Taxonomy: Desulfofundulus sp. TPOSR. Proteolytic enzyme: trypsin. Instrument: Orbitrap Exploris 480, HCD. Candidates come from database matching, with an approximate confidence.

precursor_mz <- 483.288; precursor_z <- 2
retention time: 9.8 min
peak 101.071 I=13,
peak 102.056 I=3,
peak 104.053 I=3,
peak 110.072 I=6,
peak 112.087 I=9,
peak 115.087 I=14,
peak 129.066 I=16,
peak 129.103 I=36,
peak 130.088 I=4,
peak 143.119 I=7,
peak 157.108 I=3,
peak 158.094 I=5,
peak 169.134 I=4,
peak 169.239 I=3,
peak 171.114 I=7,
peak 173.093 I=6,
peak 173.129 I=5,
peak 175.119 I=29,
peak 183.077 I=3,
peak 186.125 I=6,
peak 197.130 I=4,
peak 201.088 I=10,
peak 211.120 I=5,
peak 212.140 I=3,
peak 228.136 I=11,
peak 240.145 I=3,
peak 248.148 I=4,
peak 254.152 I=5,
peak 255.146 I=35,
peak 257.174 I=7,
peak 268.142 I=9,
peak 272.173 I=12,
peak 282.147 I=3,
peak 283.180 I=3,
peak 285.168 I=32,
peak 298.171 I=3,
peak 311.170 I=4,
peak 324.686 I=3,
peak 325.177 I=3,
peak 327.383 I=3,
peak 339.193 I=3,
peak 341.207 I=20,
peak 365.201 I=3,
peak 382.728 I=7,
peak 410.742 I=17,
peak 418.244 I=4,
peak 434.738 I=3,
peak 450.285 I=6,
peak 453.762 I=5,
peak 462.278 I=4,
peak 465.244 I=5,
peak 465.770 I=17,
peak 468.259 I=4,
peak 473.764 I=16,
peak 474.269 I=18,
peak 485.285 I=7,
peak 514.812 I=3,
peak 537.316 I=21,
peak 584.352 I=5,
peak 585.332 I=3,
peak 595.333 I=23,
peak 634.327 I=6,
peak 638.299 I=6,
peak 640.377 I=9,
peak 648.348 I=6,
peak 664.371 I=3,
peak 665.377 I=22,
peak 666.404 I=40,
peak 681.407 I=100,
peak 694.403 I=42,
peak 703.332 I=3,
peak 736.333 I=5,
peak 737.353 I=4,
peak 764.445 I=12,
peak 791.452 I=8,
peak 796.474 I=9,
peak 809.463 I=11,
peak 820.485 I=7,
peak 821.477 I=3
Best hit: GARPVNVPR (prob. 99%)
Modified residues: none; Elemental formula: C41H72N16O11; Intensity explained: 55%; Bond coverage: 7 of 8; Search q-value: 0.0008; From protein: Histidinol-phosphate aminotransferase (hisC, A0A1M6IUU5)
Ions assigned:
m/z 101.071: a2
m/z 112.087: imm R-NH3
m/z 129.066: b2
m/z 157.108: y1-H2O
m/z 158.094: y1-NH3
m/z 169.134: internal PV-CO
m/z 175.119: y1
m/z 197.130: internal PV
m/z 255.146: y2-NH3
m/z 257.174: a3
m/z 268.142: b3-NH3
m/z 272.173: y2
m/z 285.168: b3
m/z 298.171: b6²⁺
m/z 311.170: internal PVN
m/z 339.193: b7-NH3²⁺
m/z 341.207: y6²⁺
m/z 410.742: y7-NH3²⁺
m/z 468.259: y4-NH3
m/z 485.285: y4
m/z 584.352: y5
m/z 595.333: b6
m/z 666.404: a7
m/z 681.407: y6
m/z 694.403: b7
m/z 791.452: b8
m/z 820.485: y7-NH3